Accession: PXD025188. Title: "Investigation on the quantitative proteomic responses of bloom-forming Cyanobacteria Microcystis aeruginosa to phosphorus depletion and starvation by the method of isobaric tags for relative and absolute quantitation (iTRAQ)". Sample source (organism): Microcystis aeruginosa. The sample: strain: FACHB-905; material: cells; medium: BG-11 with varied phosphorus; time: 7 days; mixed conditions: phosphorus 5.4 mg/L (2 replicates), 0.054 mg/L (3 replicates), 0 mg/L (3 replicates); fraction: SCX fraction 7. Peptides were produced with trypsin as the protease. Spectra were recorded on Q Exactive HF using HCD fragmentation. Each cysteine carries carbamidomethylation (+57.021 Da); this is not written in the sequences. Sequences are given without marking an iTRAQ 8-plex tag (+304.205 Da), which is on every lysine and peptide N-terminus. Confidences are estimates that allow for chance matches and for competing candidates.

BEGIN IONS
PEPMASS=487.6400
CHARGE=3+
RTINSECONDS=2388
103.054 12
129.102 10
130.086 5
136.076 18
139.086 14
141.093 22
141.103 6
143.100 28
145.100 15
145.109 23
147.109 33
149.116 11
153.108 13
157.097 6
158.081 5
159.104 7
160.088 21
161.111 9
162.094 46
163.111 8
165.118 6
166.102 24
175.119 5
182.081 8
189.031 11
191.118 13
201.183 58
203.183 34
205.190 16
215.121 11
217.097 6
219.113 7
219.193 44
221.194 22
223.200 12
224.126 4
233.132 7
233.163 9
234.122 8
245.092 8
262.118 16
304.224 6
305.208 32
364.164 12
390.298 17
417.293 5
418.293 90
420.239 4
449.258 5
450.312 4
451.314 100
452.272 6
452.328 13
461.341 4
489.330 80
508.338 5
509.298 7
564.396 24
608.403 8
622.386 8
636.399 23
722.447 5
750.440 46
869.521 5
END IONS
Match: IAFNFLK, probability 0.99
Modifications: only the fixed ones
Share of listed intensity explained: 37%
Source protein: Putative restriction endonuclease domain-containing protein (MAE_08350, B0JQJ8)
Neutral mass: 1459.898 Da
Order not fixed by the main ion series: none
Fragment annotation: 305.21: cleaved tag, 390.30: a1, 418.29: b1, 451.31: y1, 461.34: a2, 489.33: b2, 564.40: y2, 608.40: a3, 636.40: b3, 722.45: a4, 750.44: b4